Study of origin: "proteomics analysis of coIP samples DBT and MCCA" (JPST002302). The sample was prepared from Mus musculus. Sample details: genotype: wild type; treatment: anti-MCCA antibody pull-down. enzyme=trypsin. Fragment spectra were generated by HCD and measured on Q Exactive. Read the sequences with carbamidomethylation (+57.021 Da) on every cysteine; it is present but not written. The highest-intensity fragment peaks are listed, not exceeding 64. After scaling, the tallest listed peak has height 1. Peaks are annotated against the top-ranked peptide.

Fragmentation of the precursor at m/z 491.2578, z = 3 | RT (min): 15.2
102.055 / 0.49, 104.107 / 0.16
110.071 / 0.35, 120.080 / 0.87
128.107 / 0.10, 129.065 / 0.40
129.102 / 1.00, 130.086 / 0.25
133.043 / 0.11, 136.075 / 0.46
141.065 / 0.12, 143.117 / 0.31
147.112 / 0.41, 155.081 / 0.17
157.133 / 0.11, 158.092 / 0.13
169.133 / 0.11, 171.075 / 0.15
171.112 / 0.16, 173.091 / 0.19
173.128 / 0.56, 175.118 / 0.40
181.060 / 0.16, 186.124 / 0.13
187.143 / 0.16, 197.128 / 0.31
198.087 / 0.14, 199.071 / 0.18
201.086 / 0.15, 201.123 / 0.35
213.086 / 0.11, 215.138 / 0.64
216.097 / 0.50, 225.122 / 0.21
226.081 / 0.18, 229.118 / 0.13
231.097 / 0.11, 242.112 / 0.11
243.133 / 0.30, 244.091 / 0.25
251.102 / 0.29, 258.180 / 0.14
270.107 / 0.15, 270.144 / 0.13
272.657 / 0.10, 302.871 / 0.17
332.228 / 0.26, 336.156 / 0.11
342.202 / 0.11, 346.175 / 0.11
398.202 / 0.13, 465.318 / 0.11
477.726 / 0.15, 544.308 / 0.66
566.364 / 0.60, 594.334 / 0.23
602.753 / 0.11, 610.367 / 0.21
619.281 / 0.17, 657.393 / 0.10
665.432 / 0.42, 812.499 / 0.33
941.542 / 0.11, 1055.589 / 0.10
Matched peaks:
102.055 → a(1)
129.102 → y(1)-H2O
130.086 → y(1)-NH3
147.112 → y(1)
215.138 → a(2)
225.122 → b(2)-H2O
243.133 → b(2)
258.180 → y(2)-NH3
270.107 → internal PDG
272.657 → y(5)^2
332.228 → y(3)
342.202 → b(3)
398.202 → internal PDGK
544.308 → y(5)
657.393 → y(6)
Peptide: [Acetyl]-SLVEESQLPDGKK (very likely)
Modified residues: acetylation on the N-terminus | Molecular formula: C63H106N16O24 | Theoretical neutral mass: 1470.7566 Da | Protein: Titin (Ttn, A2ASS6) | Position in protein: 1805-1817 | Measured neutral mass: 1470.752 Da | Order not shown by the fragments: S1-L2, E4-Q7, P9-D10, G11-K12